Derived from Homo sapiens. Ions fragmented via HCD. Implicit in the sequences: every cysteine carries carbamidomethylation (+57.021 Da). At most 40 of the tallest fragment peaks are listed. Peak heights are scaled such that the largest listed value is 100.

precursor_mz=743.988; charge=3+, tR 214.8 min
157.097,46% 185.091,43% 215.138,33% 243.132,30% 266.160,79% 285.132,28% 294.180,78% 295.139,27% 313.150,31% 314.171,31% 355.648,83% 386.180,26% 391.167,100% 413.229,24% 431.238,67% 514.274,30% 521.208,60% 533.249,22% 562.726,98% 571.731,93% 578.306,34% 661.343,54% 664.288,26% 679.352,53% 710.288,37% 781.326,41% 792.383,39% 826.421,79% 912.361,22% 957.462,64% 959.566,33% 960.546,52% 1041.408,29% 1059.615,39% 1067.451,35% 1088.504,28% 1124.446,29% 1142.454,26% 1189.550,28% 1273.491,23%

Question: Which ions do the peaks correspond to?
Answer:
y2 294.18
y3 431.24
y4 578.31
y5 679.35
y6 826.42
y7 957.46
y8 1088.50
y9 1189.55
b2 185.09
b3 313.15
b6 710.29
b6++ 355.65
b7 781.33
b7++ 391.17
b8 912.36
b9 1041.41
b9++ 521.21
b10 1142.45
b10++ 571.73
b11 1273.49
y3-H2O 413.23
y5-H2O 661.34
b3-H2O 295.14
b10-H2O 1124.45
b10-H2O++ 562.73
a2 157.10
int(HK) 266.16
int(FH) 285.13
int(TFH) 386.18
int(TFHK) 514.27
int(FTFH) 533.25

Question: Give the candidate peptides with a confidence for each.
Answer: PSQMEHAMETMMFTFHKF
Match probability: 99%
Alternatives: none close

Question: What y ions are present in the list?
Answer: y2, y3, y4, y5, y6, y7, y8 and y9.

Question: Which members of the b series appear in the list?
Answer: b2, b3, b6, b7, b8, b9, b10 and b11.

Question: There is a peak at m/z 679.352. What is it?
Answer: The annotation at m/z 679.352 is y5, which stands for the last 5 residues (TFHKF), charge 1+.